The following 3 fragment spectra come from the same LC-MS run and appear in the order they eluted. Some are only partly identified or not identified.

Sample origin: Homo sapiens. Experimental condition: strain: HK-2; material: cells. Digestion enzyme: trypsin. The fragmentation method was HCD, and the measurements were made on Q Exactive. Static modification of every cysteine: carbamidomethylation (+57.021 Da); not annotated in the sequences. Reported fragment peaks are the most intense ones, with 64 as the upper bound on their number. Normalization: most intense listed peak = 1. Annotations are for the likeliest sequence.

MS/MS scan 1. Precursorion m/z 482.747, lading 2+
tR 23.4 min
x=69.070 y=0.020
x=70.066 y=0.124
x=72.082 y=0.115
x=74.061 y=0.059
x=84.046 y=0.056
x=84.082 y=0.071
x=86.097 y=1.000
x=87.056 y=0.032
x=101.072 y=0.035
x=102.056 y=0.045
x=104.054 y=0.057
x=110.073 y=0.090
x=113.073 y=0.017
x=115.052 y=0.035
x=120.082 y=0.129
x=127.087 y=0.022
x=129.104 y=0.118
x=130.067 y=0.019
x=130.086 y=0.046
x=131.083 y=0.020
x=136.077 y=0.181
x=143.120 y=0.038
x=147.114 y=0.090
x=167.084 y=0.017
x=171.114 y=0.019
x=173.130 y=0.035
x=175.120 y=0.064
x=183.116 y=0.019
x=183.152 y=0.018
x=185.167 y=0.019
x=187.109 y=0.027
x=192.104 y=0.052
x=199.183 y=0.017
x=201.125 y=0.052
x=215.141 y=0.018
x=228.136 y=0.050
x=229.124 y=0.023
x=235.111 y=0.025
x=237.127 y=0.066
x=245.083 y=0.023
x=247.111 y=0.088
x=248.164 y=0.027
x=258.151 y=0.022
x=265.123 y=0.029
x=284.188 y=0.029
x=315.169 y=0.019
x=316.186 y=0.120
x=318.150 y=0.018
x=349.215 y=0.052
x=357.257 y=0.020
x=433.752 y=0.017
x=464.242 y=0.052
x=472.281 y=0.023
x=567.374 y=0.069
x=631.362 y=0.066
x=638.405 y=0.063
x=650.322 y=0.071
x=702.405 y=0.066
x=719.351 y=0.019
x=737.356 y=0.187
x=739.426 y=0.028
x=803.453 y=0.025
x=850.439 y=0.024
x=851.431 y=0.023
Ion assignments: 147.114 is y1 +K; 248.164 is y2 +T; 349.215 is y3 +T; 464.242 is y4 +D; 650.322 is y5 +W; 737.356 is y6 +S; 850.439 is y7 +L; 115.052 is b2 +GG; 228.136 is b3 +L; 315.169 is b4 +S; 129.104 is y1-H2O; 130.086 is y1-NH3; 719.351 is y6-H2O; 87.056 is a2; 143.120 is internal GL-CO; 171.114 is internal GL; 173.130 is internal LS-CO; 183.116 is internal LS-H2O; 201.125 is internal LS; 74.061 is imm T; 84.082 is imm K-NH3; 86.097 is imm L/I
Match: GGLSWDTTK
Posterior probability: 99%

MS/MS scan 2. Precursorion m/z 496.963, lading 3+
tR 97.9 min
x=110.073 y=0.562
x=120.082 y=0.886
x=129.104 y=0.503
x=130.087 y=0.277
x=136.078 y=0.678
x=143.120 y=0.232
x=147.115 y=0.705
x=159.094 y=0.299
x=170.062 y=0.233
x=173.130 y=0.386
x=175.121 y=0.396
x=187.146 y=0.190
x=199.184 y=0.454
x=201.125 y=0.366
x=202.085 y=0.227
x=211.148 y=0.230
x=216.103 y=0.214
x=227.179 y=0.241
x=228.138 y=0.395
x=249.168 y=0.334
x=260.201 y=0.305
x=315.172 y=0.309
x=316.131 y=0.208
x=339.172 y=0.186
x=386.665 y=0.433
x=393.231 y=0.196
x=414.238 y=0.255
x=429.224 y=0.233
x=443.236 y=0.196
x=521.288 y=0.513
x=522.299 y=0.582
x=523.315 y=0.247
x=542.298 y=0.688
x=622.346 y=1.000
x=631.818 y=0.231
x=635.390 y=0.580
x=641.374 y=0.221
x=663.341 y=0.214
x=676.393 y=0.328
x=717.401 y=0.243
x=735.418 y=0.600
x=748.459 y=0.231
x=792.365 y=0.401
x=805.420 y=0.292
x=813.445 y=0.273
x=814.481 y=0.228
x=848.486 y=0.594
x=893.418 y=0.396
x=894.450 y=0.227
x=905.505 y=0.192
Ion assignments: 175.121 is y1 +R; 393.231 is y3 +AF; 521.288 is y4 +Q; 622.346 is y5 +T; 735.418 is y6 +L; 848.486 is y7 +L; 228.138 is b2 +VQ; 315.172 is b3 +S; 542.298 is b5 +NI; 641.374 is b6 +V; 717.401 is y6-H2O; 414.238 is internal SNIV; 120.082 is imm F
Match: VQSNIVLLTQAFR
Posterior probability: 99%

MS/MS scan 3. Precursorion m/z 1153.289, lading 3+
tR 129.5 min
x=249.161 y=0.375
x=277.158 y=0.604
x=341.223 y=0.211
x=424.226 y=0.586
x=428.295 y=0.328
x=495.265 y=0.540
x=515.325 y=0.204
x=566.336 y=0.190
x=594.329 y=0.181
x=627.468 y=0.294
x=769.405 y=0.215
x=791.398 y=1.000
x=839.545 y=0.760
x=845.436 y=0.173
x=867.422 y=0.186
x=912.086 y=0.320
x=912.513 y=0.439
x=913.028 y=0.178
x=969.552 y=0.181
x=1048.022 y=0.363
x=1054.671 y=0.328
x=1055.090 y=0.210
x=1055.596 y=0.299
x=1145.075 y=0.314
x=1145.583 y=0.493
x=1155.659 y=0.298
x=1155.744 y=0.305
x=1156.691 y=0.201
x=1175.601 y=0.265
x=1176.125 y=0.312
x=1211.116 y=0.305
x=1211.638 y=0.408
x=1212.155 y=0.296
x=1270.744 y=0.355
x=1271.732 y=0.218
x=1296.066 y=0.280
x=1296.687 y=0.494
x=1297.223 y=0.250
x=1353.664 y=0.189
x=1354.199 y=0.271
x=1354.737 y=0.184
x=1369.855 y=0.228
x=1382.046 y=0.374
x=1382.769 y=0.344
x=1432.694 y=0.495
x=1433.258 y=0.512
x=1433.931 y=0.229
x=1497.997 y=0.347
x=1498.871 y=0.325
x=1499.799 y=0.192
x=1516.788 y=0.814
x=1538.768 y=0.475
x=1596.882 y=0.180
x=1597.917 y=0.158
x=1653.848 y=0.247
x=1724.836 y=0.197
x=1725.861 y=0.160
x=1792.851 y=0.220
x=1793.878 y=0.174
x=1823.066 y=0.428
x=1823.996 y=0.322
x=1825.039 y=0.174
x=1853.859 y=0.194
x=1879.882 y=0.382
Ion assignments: 627.468 is y5; 839.545 is y7 +PD; 1054.671 is y9 +SK; 1270.744 is y11 +DT; 1498.871 is y13 +Q(+0.98)V; 1597.917 is y14 +V; 1823.996 is y16 +PE; 912.513 is y16++; 969.552 is y17++ +N; 1055.090 is y19++ +GN; 1176.125 is y21++ +NQ; 1211.638 is y22++ +A; 1296.687 is y24++ +GL; 277.158 is b2 +YL; 424.226 is b3 +F; 495.265 is b4 +A; 594.329 is b5 +V; 249.161 is a2; 566.336 is a5; 1055.596 is y19++ isotope
Match: YLFAVTGNGLANQGNNPEVQ(+0.98)VDTSKPDILILR
Posterior probability: 75%